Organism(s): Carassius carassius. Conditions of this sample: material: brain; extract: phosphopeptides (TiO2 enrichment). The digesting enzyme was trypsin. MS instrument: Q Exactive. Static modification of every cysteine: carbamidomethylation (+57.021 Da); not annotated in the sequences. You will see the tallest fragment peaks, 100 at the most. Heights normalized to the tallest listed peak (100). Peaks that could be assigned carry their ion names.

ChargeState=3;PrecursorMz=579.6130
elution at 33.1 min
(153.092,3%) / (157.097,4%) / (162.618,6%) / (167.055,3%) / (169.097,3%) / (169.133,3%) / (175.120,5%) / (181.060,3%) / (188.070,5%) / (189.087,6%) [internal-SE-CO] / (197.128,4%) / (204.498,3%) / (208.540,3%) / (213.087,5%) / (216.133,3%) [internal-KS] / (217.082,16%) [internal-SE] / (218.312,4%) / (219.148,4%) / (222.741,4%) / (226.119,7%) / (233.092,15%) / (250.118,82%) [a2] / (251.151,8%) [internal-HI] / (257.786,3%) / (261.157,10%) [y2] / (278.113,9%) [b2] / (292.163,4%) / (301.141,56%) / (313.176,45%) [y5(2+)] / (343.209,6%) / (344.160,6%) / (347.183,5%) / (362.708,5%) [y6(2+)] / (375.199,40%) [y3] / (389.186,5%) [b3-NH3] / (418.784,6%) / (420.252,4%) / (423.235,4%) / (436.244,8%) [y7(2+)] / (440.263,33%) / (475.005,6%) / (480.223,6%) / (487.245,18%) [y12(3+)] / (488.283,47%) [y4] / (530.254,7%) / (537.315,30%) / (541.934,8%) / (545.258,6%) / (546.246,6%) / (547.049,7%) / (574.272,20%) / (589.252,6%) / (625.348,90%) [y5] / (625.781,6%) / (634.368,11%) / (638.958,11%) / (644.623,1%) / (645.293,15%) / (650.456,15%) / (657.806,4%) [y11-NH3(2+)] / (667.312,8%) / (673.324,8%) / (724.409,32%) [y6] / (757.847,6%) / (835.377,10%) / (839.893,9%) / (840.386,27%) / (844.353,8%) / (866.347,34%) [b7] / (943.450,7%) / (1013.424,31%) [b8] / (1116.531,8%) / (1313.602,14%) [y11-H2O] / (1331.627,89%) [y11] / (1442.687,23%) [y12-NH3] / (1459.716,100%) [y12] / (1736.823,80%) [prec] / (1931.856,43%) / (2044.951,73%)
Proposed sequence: NYKSEEDFVHINNK (0.99)
Modified residues: none; Molecular formula: C76H113N21O26; Share of listed intensity explained: 58%; Bond coverage: 8 of 13; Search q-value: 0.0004; Protein: Lysine--tRNA ligase (LOC113051847, A0A6P6KJN2); Residues whose order the peaks leave open: N1-Y2, S4-D7, N13-K14